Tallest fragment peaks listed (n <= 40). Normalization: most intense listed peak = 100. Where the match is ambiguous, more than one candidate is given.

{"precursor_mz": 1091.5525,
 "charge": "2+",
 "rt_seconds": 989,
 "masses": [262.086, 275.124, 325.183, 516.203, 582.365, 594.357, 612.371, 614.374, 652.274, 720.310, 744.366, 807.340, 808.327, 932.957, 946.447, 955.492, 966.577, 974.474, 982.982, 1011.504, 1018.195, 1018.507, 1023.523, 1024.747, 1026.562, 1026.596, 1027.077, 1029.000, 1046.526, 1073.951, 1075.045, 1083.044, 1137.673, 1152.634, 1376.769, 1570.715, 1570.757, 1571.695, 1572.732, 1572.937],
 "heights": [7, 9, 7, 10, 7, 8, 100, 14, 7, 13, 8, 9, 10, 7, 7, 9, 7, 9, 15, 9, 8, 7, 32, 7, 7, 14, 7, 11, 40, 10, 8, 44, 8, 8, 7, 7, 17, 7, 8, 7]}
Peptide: HHSDGSVSQSGHLQLPPVTAK
How sure: 0.90
Modified residues: none | Molecular formula: C93H148N30O31 | Precursor mass error: -1.0 ppm
Annotation:
275.124 b2
516.203 b5-H2O
594.357 y6-H2O
612.371 y6
720.310 b7
807.340 b8
974.474 b19-NH3 2+
982.982 b19 2+
1018.507 b20 2+
1083.044 parent-NH3 2+
1570.715 b15

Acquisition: The sample under study is from Mus musculus. Protein cleavage by trypsin. Acquisition was done on timsTOF Pro 2.